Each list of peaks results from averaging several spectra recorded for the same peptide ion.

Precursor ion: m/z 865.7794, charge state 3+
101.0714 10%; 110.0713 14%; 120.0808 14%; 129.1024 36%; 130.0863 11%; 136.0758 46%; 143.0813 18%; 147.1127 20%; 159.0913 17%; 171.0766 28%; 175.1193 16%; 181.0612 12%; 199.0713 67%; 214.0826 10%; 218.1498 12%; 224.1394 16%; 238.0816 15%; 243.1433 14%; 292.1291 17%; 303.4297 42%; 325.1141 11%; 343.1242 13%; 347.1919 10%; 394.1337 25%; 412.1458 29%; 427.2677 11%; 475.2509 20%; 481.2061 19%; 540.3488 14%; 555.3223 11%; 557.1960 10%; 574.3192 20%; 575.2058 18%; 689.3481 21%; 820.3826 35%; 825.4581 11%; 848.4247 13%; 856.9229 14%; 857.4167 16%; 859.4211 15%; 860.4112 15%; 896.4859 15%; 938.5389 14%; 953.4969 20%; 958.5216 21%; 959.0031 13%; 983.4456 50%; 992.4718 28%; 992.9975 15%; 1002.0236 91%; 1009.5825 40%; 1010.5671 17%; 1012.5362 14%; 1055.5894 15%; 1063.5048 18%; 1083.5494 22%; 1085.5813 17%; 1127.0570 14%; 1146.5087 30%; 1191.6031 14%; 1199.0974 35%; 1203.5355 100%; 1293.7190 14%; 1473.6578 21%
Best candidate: GKGALIGAAAGAALGGGVGYYMDVQEAK
Confidence: almost certain
Modifications: none
Chemical formula: C114H183N31O36S
Calculated mass: 2594.3163 Da
Backbone bonds with an ion: 17 of 27
Taxon: Escherichia coli
What each peak is: 101.0714 Q immonium; 129.1024 y1-H2O; 130.0863 y1-NH3; 136.0758 Y immonium; 147.1127 y1; 218.1498 y2; 243.1433 b3; 347.1919 y3; 427.2677 b5; 475.2509 y4; 540.3488 b6; 574.3192 y5; 689.3481 y6; 820.3826 y7; 938.5389 b12; 983.4456 y8; 1009.5825 b13; 1146.5087 y9; 1203.5355 y10; 1293.7190 b17; 1473.6578 y14

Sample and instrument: Sample: Escherichia coli. Method used for fragmentation: HCD.